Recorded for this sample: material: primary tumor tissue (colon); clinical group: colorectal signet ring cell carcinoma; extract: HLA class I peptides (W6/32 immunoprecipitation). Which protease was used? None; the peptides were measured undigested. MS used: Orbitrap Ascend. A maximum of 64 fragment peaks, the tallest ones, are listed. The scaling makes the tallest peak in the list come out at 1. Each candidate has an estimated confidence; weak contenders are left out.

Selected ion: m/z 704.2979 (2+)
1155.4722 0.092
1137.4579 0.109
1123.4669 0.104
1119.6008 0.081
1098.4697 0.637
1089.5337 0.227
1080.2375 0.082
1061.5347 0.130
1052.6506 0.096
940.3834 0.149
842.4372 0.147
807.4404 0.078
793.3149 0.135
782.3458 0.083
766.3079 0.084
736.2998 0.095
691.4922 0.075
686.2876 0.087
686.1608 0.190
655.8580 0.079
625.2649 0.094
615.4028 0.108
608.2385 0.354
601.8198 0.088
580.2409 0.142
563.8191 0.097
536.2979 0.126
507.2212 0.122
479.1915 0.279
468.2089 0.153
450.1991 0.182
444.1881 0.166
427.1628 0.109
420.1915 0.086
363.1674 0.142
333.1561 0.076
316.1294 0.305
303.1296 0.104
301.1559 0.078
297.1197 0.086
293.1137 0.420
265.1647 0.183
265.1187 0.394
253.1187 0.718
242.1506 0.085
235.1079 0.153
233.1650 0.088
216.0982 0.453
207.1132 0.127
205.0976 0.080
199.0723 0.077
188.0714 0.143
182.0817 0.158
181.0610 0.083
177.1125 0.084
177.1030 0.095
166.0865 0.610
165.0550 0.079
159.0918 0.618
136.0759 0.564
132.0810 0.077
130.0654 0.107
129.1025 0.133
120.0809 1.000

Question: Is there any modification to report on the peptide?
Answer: No, none.

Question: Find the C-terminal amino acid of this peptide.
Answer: Residue: phenylalanine (F).

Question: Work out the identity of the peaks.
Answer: 166.0865: y1 | 253.1187: y2 | 468.2089: y4 | 293.1137: b2 | 479.1915: b3 | 608.2385: b4 | 736.2998: b5 | 793.3149: b6 | 940.3834: b7 | 1155.4722: b9 | 235.1079: y2-18 | 363.1674: y3-18 | 450.1991: y4-18 | 782.3458: y7-18 | 1137.4579: b9-18 | 265.1187: a2 | 580.2409: a4 | 177.1030: int GF-28 | 205.0976: int GF | 216.0982: int SQ | 303.1296: int SQS | 316.1294: int EW | 333.1561: int QGF | 420.1915: int QGFS | 444.1881: int WEQ | 120.0809: imm. F | 136.0759: imm. Y | 159.0918: imm. W

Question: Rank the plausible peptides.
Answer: YEWEQGFSQSF
Certainty: confident
Next best: nothing close